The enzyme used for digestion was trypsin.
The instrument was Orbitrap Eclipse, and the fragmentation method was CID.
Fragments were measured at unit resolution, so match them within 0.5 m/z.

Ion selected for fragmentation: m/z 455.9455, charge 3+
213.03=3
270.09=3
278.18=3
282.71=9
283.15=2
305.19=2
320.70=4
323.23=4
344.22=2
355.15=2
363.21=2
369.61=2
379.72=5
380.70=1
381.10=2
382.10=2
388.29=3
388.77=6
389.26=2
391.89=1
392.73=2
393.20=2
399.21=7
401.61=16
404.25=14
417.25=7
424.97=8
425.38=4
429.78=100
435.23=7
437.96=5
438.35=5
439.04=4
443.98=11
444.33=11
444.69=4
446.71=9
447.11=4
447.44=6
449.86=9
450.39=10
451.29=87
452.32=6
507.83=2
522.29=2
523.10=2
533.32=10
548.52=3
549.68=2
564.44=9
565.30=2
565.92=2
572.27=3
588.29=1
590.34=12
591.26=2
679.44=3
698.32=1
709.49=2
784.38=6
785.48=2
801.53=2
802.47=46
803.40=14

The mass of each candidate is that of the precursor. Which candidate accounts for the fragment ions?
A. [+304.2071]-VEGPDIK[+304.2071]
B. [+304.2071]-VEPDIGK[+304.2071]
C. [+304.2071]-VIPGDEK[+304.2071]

Answer: A

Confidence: 99%
Peak assignments: 451.29 = y1 +K[+304.2071], 564.44 = y2 +I, 282.71 = y2++, 679.44 = y3 +D, 388.77 = y4++ +P, 417.25 = y5++ +G, 404.25 = b1 +[+304.2071]-V, 533.32 = b2 +E, 590.34 = b3 +G, 802.47 = b5 +PD, 401.61 = b5++, 784.38 = b5-H2O, 452.32 = y1 isotope, 565.30 = y2 isotope, 591.26 = b3 isotope, 785.48 = b5-H2O isotope, 803.40 = b5 isotope